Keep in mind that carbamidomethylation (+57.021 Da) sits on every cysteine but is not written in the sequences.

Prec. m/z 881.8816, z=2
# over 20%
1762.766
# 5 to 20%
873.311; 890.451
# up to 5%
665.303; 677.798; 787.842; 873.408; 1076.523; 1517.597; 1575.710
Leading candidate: TSGYYDADPKPEEYK
ID confidence: fairly confident, 90%
Mods: none
Formula: C79H111N17O29
Theoretical neutral mass: 1761.7734 Da
Precursor error: -14.0 ppm
Share of listed intensity explained: 15%
Bond coverage: 5 of 14
Protein: Peptide transporter PTR2-A (PDIGIT_LOCUS1257, A0A9W4U4Y9)
Organism: Periconia digitata
Measured neutral mass: 1761.749 Da
Order not fixed by the main ion series: T1-S2, G3-Y4, Y5-D6, A7-D8, P9-K10, P11-K15
Peak assignments:
* 665.303 = y5+
* 890.451 = y7+
* 1076.523 = y9+
* 677.798 = y11++
* 787.842 = y13++
* 873.311 = b8+

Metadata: Species sampled: Periconia digitata. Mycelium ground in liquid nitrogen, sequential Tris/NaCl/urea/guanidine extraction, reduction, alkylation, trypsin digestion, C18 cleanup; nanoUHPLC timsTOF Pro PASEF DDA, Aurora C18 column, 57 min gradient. Conditions of this sample: strain: Y3 (CNCM I-4278); material: mycelium. The peptides come from proteins digested with trypsin. Note that the instrument was timsTOF Pro.